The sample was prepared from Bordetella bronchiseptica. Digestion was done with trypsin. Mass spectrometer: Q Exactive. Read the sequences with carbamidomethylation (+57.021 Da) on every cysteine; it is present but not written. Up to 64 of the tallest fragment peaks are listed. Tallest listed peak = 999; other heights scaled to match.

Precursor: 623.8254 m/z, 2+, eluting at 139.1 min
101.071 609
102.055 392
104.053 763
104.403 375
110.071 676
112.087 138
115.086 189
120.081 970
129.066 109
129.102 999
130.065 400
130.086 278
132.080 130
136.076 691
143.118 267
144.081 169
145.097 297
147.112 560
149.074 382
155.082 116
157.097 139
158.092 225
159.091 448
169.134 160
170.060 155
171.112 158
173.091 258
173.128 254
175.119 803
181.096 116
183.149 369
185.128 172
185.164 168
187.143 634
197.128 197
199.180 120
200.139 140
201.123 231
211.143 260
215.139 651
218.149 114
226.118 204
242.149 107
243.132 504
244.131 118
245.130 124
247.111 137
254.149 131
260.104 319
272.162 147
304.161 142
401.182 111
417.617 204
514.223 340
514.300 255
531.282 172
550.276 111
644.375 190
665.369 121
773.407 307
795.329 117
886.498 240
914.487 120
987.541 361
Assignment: MQTLELINER
Match confidence: very strong, 99%
Mods: none
Molecular formula: C52H91N15O18S
Share of listed intensity explained: 25%
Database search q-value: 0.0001
Protein match: Flagellar motor switch protein FliM (fliM, A0ABR4R9X1)
Explained peaks:
* 175.119 = y1
* 304.161 = y2
* 531.282 = y4
* 644.375 = y5
* 773.407 = y6
* 886.498 = y7
* 987.541 = y8
* 260.104 = b2
* 158.092 = y1-NH3
* 401.182 = y3-NH3
* 101.071 = immonium Q
* 102.055 = immonium E
* 104.053 = immonium M
* 112.087 = immonium R-NH3